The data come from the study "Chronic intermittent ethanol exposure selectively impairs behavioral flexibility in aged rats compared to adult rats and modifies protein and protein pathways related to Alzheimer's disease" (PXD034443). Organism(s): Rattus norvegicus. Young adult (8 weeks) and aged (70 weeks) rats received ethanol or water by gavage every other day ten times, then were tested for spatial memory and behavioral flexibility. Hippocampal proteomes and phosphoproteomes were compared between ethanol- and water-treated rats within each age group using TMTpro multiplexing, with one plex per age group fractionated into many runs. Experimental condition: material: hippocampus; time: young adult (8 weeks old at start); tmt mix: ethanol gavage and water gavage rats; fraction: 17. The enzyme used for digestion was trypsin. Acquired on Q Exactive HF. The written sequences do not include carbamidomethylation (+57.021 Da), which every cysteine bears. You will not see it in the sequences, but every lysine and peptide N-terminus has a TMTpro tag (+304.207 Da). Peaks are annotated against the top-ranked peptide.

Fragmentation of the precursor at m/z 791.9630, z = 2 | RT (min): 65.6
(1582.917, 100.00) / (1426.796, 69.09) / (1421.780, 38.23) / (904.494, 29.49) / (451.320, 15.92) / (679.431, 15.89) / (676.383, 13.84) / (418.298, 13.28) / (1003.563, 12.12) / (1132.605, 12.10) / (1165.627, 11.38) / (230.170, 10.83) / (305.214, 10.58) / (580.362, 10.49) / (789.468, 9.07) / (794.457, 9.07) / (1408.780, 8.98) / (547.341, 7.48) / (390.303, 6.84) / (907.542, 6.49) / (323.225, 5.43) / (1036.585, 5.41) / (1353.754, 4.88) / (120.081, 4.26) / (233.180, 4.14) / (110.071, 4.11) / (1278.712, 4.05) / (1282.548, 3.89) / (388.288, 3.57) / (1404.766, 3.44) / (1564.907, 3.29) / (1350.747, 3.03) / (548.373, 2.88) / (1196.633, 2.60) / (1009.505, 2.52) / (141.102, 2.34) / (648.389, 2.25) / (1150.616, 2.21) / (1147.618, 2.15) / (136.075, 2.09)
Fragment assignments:
y1: 451.320
y2: 580.362
y3: 679.431
y4: 794.457
y5: 907.542
y6: 1036.585
y7: 1165.627
b1: 418.298
b2: 547.341
b3: 676.383
b4: 789.468
b5: 904.494
b6: 1003.563
b7: 1132.605
y7-18: 1147.618
a1: 390.303
a3: 648.389
precursor: 1582.917
intact tag: 305.214
Top hit: IEELDVEK
Confidence: 0.99
Elemental formula: C58[13C]14H121N11[15N]4O23
Calculated mass: 1581.9111 Da
Precursor mass error: +0.2 ppm
Explained intensity: 61%
Backbone bonds with an ion: 7 of 7
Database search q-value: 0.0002
Protein match: Type II inositol 1,4,5-trisphosphate 5-phosphatase (Inpp5b, D4A2N2)
Observed mass: 1581.911 Da
Residues whose order the peaks leave open: none